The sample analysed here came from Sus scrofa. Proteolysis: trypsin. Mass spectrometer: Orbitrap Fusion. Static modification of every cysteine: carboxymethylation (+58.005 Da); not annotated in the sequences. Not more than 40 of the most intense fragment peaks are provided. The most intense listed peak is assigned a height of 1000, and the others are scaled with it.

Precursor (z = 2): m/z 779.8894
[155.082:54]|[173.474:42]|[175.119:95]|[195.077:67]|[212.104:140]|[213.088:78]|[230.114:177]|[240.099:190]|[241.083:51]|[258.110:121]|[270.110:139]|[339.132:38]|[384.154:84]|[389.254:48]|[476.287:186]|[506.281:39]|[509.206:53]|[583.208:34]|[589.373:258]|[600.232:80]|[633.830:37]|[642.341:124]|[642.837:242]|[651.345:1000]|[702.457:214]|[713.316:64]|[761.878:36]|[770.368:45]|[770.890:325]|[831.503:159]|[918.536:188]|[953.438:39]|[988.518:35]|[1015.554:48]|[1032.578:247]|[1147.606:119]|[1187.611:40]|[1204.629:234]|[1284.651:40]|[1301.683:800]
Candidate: QEPGDNSEILSTLR (prob. 99%)
Mods: none | Monoisotopic mass: 1557.7635 Da | Error: +0.5 ppm | Bonds covered: 11 of 13 | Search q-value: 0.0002 | Neutral mass: 1557.764 Da
Ions assigned:
y12++: 651.345
y12+: 1301.683
precursor-H2O++: 770.890
y5+: 589.373
y9+: 1032.578
y12-NH3++: 642.837
y11+: 1204.629
y6+: 702.457
b2-H2O+: 240.099
y8+: 918.536
y4+: 476.287
a2+: 230.114
y7+: 831.503
internal PGD: 270.110
y12-H2O++: 642.341
b2+: 258.110
y10+: 1147.606
y1+: 175.119
internal PGDN: 384.154
internal PGDNSE: 600.232
internal PG: 155.082
b5-H2O+: 509.206
b2-NH3+: 241.083
y3+: 389.254
y9-NH3+: 1015.554
y11-NH3+: 1187.611
y12-NH3+: 1284.651